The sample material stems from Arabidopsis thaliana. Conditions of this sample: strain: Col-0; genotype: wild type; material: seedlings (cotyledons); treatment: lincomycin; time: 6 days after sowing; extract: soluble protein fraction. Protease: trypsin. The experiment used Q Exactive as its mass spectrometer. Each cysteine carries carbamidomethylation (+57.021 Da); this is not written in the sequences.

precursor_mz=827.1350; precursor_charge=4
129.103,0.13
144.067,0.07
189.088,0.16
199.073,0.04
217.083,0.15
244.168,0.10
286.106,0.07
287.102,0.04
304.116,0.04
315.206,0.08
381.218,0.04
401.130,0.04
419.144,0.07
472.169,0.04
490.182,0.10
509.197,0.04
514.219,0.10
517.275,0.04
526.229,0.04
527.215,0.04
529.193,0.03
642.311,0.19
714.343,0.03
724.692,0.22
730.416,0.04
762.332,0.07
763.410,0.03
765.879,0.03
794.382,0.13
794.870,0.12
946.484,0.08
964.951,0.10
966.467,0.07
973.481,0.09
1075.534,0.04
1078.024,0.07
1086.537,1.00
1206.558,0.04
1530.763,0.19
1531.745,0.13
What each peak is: y2 +PK = 244.168 | y3 +A = 315.206 | y7 = 730.416 | y9 +TD = 946.484 | y10 +E = 1075.534 | y14 = 1530.763 | y14^2 = 765.879 | y18^2 = 973.481 | y20^2 +PE = 1086.537 | y20^3 = 724.692 | b2 +DT = 217.083 | b3 +S = 304.116 | b4 +D = 419.144 | b5 +A = 490.182 | y1-H2O = 129.103 | y20-NH3^2 = 1078.024 | b2-H2O = 199.073 | b3-H2O = 286.106 | b4-H2O = 401.130 | b5-H2O = 472.169 | a2 = 189.088 | int(DNG) = 287.102 | int(PESAE) = 514.219 | int(PESAEK) = 642.311
Best candidate: DTSDATGTDNGVPESAEKPVQMETDSKAEAPK 0.90
Mods: none
Elemental formula: C134H217N37O58S
Calculated monoisotopic mass: 3304.4889 Da
Precursor error: +6.7 ppm
Explained intensity: 75%
Cleavages seen: 12 of 31
Observed mass: 3304.511 Da
Stretches of unproven order: D1-T2, T6-V12, P13-E14, S15-K18, P19-M22, T24-D25, S26-E29, P31-K32